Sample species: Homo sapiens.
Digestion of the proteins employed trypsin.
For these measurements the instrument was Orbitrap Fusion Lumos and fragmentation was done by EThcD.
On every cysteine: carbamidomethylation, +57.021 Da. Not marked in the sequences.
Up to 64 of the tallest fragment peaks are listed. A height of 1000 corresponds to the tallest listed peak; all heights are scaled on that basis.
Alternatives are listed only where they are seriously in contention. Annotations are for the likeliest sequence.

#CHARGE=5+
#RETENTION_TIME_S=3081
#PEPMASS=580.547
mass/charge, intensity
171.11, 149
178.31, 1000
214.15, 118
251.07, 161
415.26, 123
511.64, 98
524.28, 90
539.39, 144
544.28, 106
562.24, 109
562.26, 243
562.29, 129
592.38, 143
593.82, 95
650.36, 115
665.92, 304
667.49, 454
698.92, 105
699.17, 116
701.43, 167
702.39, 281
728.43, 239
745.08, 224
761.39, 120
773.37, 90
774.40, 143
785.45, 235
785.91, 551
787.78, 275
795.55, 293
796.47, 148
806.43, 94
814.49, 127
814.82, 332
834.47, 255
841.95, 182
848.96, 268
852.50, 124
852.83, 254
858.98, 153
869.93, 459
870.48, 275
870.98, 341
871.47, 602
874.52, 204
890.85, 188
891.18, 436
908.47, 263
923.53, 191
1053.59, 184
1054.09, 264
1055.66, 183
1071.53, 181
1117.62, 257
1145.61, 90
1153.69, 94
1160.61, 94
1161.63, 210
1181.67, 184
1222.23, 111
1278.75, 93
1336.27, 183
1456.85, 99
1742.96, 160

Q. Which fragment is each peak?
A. 728.43 (z14(2+)), 785.45 (z15(2+)), 858.98 (z16(2+)), 702.39 (z19(3+)), 745.08 (z20(3+)), 787.78 (z21(3+)), 890.85 (z24(3+)), 539.39 (c5), 667.49 (c6), 795.55 (c7), 1055.66 (c9), 592.38 (c10(2+)), 665.92 (c11(2+)), 796.47 (c13(2+)), 874.52 (c15(2+)), 701.43 (c18(3+)), 814.49 (c22(3+)), 852.50 (c23(3+)), 1153.69 (z11+1), 1456.85 (z14+1), 814.82 (c22(3+)+i), 852.83 (c23(3+)+i), 891.18 (z24(3+)+i)

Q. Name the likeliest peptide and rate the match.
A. VLIPVKQYPKFNFVGKILGPQGNTIK
Confidence: 99%